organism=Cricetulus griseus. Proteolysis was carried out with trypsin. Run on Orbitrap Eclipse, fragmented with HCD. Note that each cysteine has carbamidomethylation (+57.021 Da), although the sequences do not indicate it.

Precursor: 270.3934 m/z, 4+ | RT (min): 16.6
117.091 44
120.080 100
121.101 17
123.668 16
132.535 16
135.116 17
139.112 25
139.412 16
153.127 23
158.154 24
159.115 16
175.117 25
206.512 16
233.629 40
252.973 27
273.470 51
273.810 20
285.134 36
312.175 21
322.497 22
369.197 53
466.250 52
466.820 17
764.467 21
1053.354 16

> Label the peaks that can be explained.
imm. F: 120.080
y(3): 369.197
y(4): 466.250
y(7)+++: 273.470
y(4)++: 233.629
int(FH): 285.134
y(1): 175.117
y(8)+++: 322.497
y(2): 312.175

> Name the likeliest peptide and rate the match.
* LFHNTPGHR (firm, 99%)

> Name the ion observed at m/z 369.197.
m/z 369.197: y(3), the last 3 residues (GHR), charge 1+.

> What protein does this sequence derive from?
Transducin beta-like protein 2 (Tbl2, A0A3L7HMJ0), residues 394 to 402 (not unique: other genes encoding it, 1).

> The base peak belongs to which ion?
Ion imm. F is the peak at m/z 120.080: the immonium ion of phenylalanine.